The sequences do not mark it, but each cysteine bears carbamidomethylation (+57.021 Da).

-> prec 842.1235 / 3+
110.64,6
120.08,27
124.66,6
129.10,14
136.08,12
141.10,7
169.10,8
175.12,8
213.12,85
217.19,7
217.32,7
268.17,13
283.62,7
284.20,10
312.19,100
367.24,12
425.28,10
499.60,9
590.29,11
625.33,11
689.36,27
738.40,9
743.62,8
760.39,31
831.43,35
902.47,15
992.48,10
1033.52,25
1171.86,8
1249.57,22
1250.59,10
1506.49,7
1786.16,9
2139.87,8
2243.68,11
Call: (ac)-AVVLPAVVEELLSEMAAAVQESAR (prob. 90%)
PTMs: acetylation on the N-terminus
Molecular formula: C110H186N28O37S
Error: +9.2 ppm
Explained intensity: 67%
Bonds covered: 10 of 23
Measured neutral mass: 2523.349 Da
Order not fixed by the main ion series: A1-V2, P5-E14, Q20-A23
Interpreted peaks: {"175.12": "y1", "590.29": "y5", "689.36": "y6", "760.39": "y7", "831.43": "y8", "902.47": "y9", "1033.52": "y10", "213.12": "b2", "312.19": "b3", "425.28": "b4", "284.20": "a3", "141.10": "int PA-CO", "169.10": "int PA", "268.17": "int PAV", "367.24": "int PAVV", "625.33": "int PAVVEE"}

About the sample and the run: The sample material stems from Homo sapiens. The sample: material: cell line; strain: OVCA433. Proteolysis was carried out with trypsin. Note that fragmentation was by HCD.